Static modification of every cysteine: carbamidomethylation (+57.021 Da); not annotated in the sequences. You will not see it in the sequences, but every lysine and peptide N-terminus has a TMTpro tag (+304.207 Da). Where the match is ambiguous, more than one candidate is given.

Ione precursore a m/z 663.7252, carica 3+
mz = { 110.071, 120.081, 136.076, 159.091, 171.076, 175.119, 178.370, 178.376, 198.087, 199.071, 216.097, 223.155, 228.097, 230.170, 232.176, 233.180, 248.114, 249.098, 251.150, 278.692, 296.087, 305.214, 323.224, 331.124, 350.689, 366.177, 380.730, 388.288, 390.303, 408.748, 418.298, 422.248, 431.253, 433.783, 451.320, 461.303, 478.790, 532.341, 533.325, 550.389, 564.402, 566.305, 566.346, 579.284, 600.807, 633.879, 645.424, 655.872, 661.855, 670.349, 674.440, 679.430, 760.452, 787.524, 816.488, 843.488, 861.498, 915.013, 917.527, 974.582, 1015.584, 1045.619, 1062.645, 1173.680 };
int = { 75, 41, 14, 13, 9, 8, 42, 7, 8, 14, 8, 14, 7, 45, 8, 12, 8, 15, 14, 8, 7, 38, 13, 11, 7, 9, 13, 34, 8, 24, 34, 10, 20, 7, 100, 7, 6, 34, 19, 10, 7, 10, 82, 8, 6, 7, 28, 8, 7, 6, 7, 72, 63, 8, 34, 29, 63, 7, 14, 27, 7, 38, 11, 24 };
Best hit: LNLDTLAQHLDK (99%)
Modifications: only the fixed ones
Calculated mass: 1988.1552 Da
Mass error: -0.7 ppm
Explained intensity: 61%
Organism: Mus musculus
Measured neutral mass: 1988.154 Da
Peak assignments:
y1 451.320
y2 566.346
Imm-H 110.071
y3 679.430
b4 760.452
b5 861.498
whole tag 305.214
b7 1045.619
y4 816.488
b2 532.341
b1 418.298
b5-18 843.488
b3 645.424
b6 974.582
b8 1173.680
y4^2+ 408.748
internal HL 251.150
internal HL-28 223.155
internal HLD 366.177
b9^2+ 655.872
a1 390.303
y6 1015.584

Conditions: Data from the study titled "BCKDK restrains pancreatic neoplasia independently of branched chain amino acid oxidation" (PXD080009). In terms of species, the sample is from Mus musculus. Sample conditions: material: pancreas tissue; extract: phosphopeptide enrichment (Fe-NTA). The enzyme used for digestion was trypsin. Instrument used: Orbitrap Fusion Lumos. Fragmentation used: HCD.